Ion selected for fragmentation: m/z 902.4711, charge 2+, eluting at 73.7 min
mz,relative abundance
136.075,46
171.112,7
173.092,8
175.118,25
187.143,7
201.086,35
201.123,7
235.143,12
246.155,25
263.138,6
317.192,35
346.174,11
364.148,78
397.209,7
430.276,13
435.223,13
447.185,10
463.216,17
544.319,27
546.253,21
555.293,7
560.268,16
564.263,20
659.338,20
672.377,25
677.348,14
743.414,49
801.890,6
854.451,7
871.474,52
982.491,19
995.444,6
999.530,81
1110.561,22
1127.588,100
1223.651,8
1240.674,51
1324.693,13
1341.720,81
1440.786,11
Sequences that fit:
1. AEYVTLQQQAQNLAAR [near certain, 99%]
Mods: none | Chemical formula: C77H126N24O26 | Theoretical neutral mass: 1802.9275 Da | Precursor mass error: +0.1 ppm | Share of listed intensity explained: 91% | Bond coverage: 14 of 15
Assigned peaks: y1 +R 175.118; y2 +A 246.155; y3 +A 317.192; y4 +L 430.276; y5 +N 544.319; y6 +Q 672.377; y7 +A 743.414; y8 +Q 871.474; y9 +Q 999.530; y10 +Q 1127.588; y11 +L 1240.674; y12 +T 1341.720; y13 +V 1440.786; b2 +AE 201.086; b3 +Y 364.148; b4 +V 463.216; b5 +T 564.263; b6 +L 677.348; y8-17 854.451; y10-17 1110.561; y11-17 1223.651; y12-17 1324.693; b5-18 546.253; b6-18 659.338; a2 173.092; a4 435.223; internal-VT 201.123; internal-YV-28 235.143; internal-YV 263.138; immonium Y 136.075

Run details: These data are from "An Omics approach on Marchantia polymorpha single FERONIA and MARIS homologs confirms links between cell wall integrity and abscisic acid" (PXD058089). The sample was sourced from Marchantia polymorpha. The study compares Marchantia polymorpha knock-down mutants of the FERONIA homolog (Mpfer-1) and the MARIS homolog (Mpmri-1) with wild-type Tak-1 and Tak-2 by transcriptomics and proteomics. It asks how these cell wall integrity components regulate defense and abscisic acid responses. Experimental condition: run type: fraction series; material: thallus with rhizoids; pooled conditions: Tak-1, Tak-2, Mpfer-1, Mpmri-1; extract: strong cation exchange fractionation; fraction: SCX fraction 5. The peptides result from digestion with trypsin. Fragmentation was carried out by HCD, with Q Exactive Plus as the instrument.